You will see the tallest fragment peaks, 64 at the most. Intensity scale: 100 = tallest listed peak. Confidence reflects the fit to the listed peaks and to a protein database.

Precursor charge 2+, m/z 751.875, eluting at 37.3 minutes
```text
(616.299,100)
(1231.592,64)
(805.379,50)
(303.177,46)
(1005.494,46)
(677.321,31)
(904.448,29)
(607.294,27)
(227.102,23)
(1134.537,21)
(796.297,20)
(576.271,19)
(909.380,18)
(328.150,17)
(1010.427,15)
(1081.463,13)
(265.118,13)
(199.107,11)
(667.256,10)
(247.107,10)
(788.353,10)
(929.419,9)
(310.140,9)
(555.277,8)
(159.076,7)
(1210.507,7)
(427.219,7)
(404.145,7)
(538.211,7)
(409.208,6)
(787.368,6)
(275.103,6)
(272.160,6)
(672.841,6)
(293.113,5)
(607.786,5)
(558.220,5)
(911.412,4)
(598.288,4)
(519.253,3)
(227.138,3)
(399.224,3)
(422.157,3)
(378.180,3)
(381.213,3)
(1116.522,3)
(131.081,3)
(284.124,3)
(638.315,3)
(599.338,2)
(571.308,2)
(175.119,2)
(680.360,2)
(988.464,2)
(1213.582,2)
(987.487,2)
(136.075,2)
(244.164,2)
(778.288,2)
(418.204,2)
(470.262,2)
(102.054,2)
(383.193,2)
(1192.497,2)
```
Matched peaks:
616.299: y11++
1231.592: y11+
805.379: y7+
303.177: y2+
1005.494: y9+
677.321: y6+
904.448: y8+
607.294: y11-H2O++
227.102: internal PE
1134.537: y10+
576.271: y5+
328.150: internal PET
199.107: internal PE-CO
788.353: y7-NH3+
310.140: internal PET-H2O
555.277: internal PETVQ
159.076: b2+
427.219: internal PETV
787.368: y7-H2O+
272.160: b3+
672.841: y12++
607.786: y11-NH3++
519.253: y4+
1116.522: y10-H2O+
131.081: a2+
175.119: y1+
680.360: b7-H2O+
988.464: y9-NH3+
1213.582: y11-H2O+
987.487: y9-H2O+
244.164: a3+
418.204: y3+
102.054: immonium E
Suggested sequence: TGLPETVQTGTDQR
P(correct): 99%
Also possible: none in contention
Modifications: none
Elemental formula: C61H103N19O25
Explained intensity: 75%
From protein: Acetyl-coenzyme A carboxylase carboxyl transferase subunit beta, chloroplastic (accD, P18823)
Residues: 349-362
Species: Pisum sativum
Residues the ladder does not order: T1-G2
Further peaks fit a co-eluting peptide: EYEATLEEC(+57.02)C(+57.02)AK, charge 2, m/z 751.81; its peaks: b2+ 293.113, y3+ 378.180, b3+ 422.157, y4+ 538.211, y5+ 667.256, y6+ 796.297, y7+ 909.380, y8+ 1010.427, y9+ 1081.463, y10+ 1210.507

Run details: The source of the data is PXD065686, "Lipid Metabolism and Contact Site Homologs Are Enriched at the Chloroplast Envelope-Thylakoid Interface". The biological material was derived from Lathyrus oleraceus. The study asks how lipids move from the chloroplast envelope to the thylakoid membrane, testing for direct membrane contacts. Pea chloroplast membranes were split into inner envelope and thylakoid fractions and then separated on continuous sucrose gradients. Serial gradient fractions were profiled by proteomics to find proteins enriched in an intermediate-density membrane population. The sample: material: chloroplast membrane fraction; extract: sucrose gradient membrane fraction, in-gel tryptic digest. The sample was digested using trypsin. Spectra were acquired on Orbitrap Eclipse.